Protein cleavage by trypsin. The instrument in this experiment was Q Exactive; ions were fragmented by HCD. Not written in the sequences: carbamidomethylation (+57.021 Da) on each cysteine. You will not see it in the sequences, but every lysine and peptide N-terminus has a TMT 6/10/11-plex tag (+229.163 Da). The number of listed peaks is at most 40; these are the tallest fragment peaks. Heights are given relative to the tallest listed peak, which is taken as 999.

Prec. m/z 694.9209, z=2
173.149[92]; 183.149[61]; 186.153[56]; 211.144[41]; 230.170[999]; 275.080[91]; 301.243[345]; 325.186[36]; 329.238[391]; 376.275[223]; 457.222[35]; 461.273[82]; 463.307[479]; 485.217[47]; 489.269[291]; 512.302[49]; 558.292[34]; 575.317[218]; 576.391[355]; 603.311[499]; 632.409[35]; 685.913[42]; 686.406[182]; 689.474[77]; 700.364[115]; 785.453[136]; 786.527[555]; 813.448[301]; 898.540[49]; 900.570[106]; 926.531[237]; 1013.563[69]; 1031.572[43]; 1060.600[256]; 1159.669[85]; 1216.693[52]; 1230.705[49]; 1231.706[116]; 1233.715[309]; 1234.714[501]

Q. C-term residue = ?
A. K (lysine).

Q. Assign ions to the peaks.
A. y1 +K at 376.275, y2 +S at 463.307, y3 +I at 576.391, y4 +I at 689.474, y5 +P at 786.527, y6 +N at 900.570, y7 +C at 1060.600, b1 +V at 329.238, b2 +C at 489.269, b3 +N at 603.311, b4 +P at 700.364, b5 +I at 813.448, b6 +I at 926.531, b7 +S at 1013.563, a1 at 301.243, a2 at 461.273, a3 at 575.317, a5 at 785.453, a6 at 898.540, precursor-H2O++ at 685.913, precursor-NH3++ at 686.406, internal PI-CO at 183.149, internal PI at 211.144, internal CN at 275.080, internal NPI at 325.186, internal CNPI at 485.217, tag ion at 230.170

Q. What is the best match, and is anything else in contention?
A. VCNPIISK (0.99)

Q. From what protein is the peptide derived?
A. Heat shock-related 70 kDa protein 2 (Hspa2, P14659), residues 605 to 612.

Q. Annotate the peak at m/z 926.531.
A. m/z 926.531 = b6; the first 6 residues (VCNPII), charge 1+.

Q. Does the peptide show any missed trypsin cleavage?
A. Missed cleavages: none.